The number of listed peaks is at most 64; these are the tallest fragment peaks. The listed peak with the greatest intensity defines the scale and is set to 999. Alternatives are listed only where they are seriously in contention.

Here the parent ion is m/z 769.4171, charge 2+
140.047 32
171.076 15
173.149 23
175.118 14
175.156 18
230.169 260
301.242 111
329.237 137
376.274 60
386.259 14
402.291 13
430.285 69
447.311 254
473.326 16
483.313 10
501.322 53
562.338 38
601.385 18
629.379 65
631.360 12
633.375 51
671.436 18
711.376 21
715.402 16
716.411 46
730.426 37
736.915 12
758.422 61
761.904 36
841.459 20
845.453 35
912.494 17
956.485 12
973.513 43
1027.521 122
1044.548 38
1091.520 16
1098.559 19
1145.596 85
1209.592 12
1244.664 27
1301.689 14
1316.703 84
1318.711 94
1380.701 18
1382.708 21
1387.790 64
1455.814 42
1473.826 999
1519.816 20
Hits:
1) (+229.16)-VTAQEM(+15.99)ADAK(+229.16) (confidence 0.99)
Elemental formula: C59[13C]8H114N14[15N]2O22S; Monoisotopic mass: 1536.8223 Da; Precursor error: -1.7 ppm; Cleavages seen: 9 of 9; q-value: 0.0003; Precursor neutral mass: 1536.820 Da
Annotation:
ion	m/z
whole tag	230.169
y2	447.311
b1	329.237
b8-CH4SO	1027.521
a1	301.242
y9-CH4SO	1145.596
b2	430.285
b4	629.379
b5	758.422
y1	376.274
b3	501.322
y4	633.375
y5-CH4SO	716.411
y7-CH4SO	973.513
y8-CH4SO	1044.548
y3	562.338
a5	730.426
y6-CH4SO	845.453
b6-CH4SO	841.459
b9-CH4SO	1098.559
a4	601.385
b7-CH4SO	912.494
a3	473.326
b8	1091.520
a2	402.291
y9	1209.592
b3-H2O	483.313

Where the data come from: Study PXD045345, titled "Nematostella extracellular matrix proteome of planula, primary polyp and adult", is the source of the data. This sample is of Nematostella vectensis origin. Experimental condition: material: decellularized mesoglea (extracellular matrix). The peptides come from proteins digested with trypsin. Tandem mass spectra were obtained on Q Exactive.